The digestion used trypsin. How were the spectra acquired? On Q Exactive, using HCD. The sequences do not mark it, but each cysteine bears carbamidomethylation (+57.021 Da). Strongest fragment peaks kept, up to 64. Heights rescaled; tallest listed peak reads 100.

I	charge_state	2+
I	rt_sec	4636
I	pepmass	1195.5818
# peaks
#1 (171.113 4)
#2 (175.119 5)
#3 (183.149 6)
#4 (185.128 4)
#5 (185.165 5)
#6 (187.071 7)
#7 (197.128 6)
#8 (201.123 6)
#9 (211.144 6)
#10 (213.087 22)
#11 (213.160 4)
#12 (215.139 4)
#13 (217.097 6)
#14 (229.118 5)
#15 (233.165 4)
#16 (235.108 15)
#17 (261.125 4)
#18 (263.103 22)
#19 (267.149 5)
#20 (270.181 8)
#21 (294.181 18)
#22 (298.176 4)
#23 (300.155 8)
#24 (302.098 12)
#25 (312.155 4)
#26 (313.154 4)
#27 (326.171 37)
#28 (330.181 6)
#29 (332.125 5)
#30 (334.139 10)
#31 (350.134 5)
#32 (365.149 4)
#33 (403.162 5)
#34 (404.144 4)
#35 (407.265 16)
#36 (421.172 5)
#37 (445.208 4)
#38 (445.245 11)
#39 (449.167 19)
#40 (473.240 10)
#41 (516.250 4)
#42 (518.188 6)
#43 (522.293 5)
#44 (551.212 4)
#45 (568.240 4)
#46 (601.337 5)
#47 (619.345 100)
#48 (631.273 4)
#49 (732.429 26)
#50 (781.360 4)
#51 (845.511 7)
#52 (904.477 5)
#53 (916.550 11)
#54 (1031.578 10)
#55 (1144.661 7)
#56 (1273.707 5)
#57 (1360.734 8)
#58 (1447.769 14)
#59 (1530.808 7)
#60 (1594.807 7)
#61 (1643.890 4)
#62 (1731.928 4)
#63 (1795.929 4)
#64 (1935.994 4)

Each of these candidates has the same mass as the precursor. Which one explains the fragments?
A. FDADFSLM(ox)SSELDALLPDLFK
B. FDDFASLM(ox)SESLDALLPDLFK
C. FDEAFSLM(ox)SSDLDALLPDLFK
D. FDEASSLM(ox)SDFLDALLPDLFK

A
Per candidate, the matched b and y ions number 16 for A, 13 for B, 10 for C and 10 for D.

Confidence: 0.99
Fragment matches: 294.181 -> y2 | 407.265 -> y3 | 522.293 -> y4 | 619.345 -> y5 | 732.429 -> y6 | 845.511 -> y7 | 916.550 -> y8 | 1031.578 -> y9 | 1144.661 -> y10 | 1273.707 -> y11 | 1360.734 -> y12 | 1447.769 -> y13 | 1594.807 -> y14 | 263.103 -> b2 | 334.139 -> b3 | 449.167 -> b4 | 601.337 -> y5-H2O | 1530.808 -> y14-CH4SO | 1643.890 -> y15-CH4SO | 235.108 -> a2 | 421.172 -> a4 | 183.149 -> LP-CO internal | 185.128 -> AL internal | 187.071 -> DA internal | 201.123 -> SL internal | 211.144 -> LP internal | 213.087 -> PD internal | 229.118 -> LD internal | 261.125 -> LM(ox) internal | 300.155 -> LDA internal | 302.098 -> DAD internal | 326.171 -> LPD internal | 332.125 -> DFS-H2O internal | 350.134 -> DFS internal | 473.240 -> PDLF internal